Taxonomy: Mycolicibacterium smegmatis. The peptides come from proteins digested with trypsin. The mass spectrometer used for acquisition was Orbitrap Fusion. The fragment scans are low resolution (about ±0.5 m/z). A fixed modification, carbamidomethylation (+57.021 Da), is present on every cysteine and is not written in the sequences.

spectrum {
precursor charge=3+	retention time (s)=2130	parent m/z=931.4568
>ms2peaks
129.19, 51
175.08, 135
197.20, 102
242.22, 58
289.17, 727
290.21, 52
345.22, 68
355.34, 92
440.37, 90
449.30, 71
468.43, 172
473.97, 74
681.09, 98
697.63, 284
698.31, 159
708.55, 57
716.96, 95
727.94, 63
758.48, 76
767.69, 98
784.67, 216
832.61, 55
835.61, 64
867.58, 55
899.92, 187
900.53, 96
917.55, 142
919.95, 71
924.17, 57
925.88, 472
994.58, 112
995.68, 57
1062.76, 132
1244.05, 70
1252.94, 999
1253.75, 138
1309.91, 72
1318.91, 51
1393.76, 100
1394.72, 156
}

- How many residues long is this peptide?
  26 residues in total.

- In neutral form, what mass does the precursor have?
  From (m/z − 1.00728) × 3 we get 2791.349 Da.

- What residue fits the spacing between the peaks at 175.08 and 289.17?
  Gap 114.09: asparagine (N), residue mass 114.04.

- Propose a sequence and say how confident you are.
  AAVAEARPLDETHATLAEAGEREDNR
Reliability: high, 99%
Close rivals: none

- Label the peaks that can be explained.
  175.08: y1, 242.22: b3, 289.17: y2, 345.22: y5^2, 440.37: b9^2, 473.97: y8^2, 681.09: y12^2 or b13^2, 758.48: b15-H2O^2, 767.69: b15^2, 784.67: y21^3 or y14^2, 899.92: y16^2, 924.17: b18^2, 925.88: p-H2O^3, 994.58: b10, 995.68: b10 13C, 1062.76: y19^2, 1252.94: b24^2, 1309.91: b25^2